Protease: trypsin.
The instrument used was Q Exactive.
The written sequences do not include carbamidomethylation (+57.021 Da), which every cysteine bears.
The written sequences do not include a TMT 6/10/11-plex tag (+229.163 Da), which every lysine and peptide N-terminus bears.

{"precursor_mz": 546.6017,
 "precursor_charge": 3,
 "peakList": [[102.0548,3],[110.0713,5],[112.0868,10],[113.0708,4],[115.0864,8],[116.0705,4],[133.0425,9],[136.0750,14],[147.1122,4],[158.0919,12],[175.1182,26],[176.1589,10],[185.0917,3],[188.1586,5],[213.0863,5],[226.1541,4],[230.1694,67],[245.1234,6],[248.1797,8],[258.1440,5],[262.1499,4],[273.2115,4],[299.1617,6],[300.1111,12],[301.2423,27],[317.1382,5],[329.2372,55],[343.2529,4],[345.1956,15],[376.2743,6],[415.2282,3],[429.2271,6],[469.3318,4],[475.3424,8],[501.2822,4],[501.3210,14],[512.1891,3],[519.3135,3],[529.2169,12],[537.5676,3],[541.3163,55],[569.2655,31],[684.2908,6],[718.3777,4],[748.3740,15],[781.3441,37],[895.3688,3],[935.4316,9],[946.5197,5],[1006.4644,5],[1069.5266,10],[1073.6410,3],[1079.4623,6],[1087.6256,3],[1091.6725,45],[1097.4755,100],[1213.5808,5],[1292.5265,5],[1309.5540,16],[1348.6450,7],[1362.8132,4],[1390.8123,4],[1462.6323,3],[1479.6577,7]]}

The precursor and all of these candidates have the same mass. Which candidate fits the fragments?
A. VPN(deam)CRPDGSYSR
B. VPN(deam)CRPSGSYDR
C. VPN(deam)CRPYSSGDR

A (VPN(deam)CRPDGSYSR). b and y ion matches: 12 for A, 9 for B and 9 for C.

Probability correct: 99%
Annotation:
175.1182	y1
262.1499	y2
569.2655	y5
684.2908	y6
781.3441	y7
1097.4755	y9
1309.5540	y11
329.2372	b1
541.3163	b3
429.2271	b5(2+)
1069.5266	b7
1213.5808	b9
158.0919	y1-17
245.1234	y2-17
1079.4623	y9-18
1292.5265	y11-17
301.2423	a1
185.0917	PN(deam)-28 internal
213.0863	PN(deam) internal
317.1382	CR internal
529.2169	PN(deam)CR internal
112.0868	imm(R-17)
133.0425	imm(C(cam))
136.0750	imm(Y)
230.1694	whole tag